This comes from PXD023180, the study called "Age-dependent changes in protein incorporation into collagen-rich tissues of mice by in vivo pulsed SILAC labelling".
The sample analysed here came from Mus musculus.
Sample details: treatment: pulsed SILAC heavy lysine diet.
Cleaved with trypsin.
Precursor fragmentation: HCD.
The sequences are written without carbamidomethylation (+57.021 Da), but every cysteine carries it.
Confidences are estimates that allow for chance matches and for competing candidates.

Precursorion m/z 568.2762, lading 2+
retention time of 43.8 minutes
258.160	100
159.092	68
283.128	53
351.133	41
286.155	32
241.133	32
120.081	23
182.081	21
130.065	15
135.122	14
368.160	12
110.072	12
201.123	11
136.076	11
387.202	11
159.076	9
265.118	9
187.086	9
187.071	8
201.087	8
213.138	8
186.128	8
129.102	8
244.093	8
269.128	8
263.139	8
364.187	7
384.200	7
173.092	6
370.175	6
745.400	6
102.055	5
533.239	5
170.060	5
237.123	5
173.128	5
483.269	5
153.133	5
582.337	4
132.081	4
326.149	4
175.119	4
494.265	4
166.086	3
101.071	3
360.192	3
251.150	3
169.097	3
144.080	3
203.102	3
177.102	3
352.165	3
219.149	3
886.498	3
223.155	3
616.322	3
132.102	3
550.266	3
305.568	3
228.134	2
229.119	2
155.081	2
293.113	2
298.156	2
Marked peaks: imm. F 120.081; y1-H2O 135.122; imm. Y 136.076; y1 153.133; a2 159.076; b2 187.071; b3 244.093; y3 384.200; y4 483.269; y5 582.337; y6 745.400
Peptide call: DAGFYVVCAK[+6.0201]
Confidence in the match: 0.85
Mods: a heavy SILAC label on K10; Cleavages seen: 7 of 9; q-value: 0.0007; Protein match: Titin (Ttn, A2ASS6); Location: 32884-32893; Neutral mass: 1134.538 Da; Order not fixed by the main ion series: D1-A2, C8-A9